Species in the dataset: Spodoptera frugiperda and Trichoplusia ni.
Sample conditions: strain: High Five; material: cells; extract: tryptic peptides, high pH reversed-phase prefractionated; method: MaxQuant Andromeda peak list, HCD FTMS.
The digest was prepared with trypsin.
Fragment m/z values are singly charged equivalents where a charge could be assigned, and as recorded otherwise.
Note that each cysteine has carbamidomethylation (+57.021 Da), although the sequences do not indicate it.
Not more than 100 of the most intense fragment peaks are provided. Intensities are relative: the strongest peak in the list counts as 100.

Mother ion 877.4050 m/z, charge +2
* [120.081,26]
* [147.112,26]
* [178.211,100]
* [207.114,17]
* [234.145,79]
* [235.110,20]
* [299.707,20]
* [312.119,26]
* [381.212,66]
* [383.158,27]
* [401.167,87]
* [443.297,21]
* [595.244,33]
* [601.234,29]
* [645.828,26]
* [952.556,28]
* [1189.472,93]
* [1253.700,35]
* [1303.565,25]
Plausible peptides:
1) AYNDHQTTEEIAFSK | 99%
Theoretical neutral mass: 1752.7955 Da | Precursor mass error: -0.0 ppm | Share of listed intensity explained: 53% | Bonds covered: 7 of 14 | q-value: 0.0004
What each peak is:
b10+ 1189.472
y2+ 234.145
y3+ 381.212
b10++ 595.244
b5+ 601.234
immonium F 120.081
y1+ 147.112
y11++ 645.828
b2+ 235.110
a2+ 207.114